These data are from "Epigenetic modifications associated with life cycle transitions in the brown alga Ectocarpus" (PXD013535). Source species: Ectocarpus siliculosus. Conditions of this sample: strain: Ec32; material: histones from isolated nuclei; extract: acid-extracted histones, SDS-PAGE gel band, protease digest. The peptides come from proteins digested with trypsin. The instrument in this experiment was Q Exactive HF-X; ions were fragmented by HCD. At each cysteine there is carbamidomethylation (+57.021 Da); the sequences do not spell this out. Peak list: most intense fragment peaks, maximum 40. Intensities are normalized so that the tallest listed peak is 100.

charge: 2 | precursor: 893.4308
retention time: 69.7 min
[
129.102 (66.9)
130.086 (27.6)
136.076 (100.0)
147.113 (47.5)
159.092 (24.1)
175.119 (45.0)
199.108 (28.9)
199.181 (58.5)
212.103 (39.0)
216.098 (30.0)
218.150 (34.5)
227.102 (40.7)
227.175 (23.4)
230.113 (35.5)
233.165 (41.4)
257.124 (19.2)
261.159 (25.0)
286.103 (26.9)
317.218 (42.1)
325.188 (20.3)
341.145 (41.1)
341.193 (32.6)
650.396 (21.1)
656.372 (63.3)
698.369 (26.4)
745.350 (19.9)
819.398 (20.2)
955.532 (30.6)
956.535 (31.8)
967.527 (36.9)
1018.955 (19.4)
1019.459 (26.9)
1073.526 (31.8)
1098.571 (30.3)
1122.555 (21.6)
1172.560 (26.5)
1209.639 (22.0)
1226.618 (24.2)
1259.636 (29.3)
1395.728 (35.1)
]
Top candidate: DSTQQQMGM(ox)IYAVVAK
Match confidence: 90%
Elemental formula: C75H124N20O26S2
Calculated mass: 1784.8437 Da
Precursor error: +1.9 ppm
Share of listed intensity explained: 32%
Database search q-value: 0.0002
Protein match: W2 domain-containing protein (Esi_0163_0043, D7FM33)
Neutral mass: 1784.847 Da
Residues the ladder does not order: D1-Q5, G8-V13
Peak labels:
[
129.102 (66.9) (y1-H2O)
130.086 (27.6) (y1-NH3)
136.076 (100.0) (imm(Y))
147.113 (47.5) (y1)
159.092 (24.1) (unassigned)
175.119 (45.0) (unassigned)
199.108 (28.9) (unassigned)
199.181 (58.5) (unassigned)
212.103 (39.0) (unassigned)
216.098 (30.0) (unassigned)
218.150 (34.5) (y2)
227.102 (40.7) (unassigned)
227.175 (23.4) (unassigned)
230.113 (35.5) (unassigned)
233.165 (41.4) (unassigned)
257.124 (19.2) (unassigned)
261.159 (25.0) (unassigned)
286.103 (26.9) (b3-H2O)
317.218 (42.1) (y3)
325.188 (20.3) (unassigned)
341.145 (41.1) (unassigned)
341.193 (32.6) (unassigned)
650.396 (21.1) (unassigned)
656.372 (63.3) (unassigned)
698.369 (26.4) (unassigned)
745.350 (19.9) (unassigned)
819.398 (20.2) (unassigned)
955.532 (30.6) (unassigned)
956.535 (31.8) (unassigned)
967.527 (36.9) (y9)
1018.955 (19.4) (unassigned)
1019.459 (26.9) (unassigned)
1073.526 (31.8) (unassigned)
1098.571 (30.3) (y10)
1122.555 (21.6) (unassigned)
1172.560 (26.5) (unassigned)
1209.639 (22.0) (unassigned)
1226.618 (24.2) (y11)
1259.636 (29.3) (unassigned)
1395.728 (35.1) (unassigned)
]